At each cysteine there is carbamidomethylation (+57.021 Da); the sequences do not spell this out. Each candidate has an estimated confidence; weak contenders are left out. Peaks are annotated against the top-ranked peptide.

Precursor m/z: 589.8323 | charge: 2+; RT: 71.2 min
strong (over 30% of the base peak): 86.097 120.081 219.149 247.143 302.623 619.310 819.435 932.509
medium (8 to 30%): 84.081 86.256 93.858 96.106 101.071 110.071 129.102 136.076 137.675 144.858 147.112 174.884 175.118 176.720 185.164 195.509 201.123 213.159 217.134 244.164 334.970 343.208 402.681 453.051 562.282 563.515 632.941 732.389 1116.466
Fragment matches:
m/z 86.097: imm L/I
m/z 120.081: imm F
m/z 175.118: y1
m/z 201.123: internal IS
m/z 219.149: a2
m/z 247.143: b2
m/z 343.208: y3
m/z 619.310: y5
m/z 732.389: y6
m/z 819.435: y7
m/z 932.509: y8
Candidate: VFISIFEPAR
How sure: high, 99%
Modified residues: none
Calculated mass: 1177.6495 Da
Mass error: +0.4 ppm
Matched intensity: 50%
Cleavages seen: 6 of 9
Source protein: NADP-dependent oxidoreductase domain-containing protein (ASPBRDRAFT_30421, A0A1L9UK47)
Location: 113-122
Neutral mass: 1177.650 Da

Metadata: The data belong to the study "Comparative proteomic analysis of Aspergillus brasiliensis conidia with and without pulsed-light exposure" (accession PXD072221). The sample is from Aspergillus brasiliensis CBS 101740. Recorded for this sample: strain: CBS 101740; material: conidia; treatment: untreated control; dose: 0 J/cm2. Digest: trypsin. Mass spectrometer: Q Exactive HF.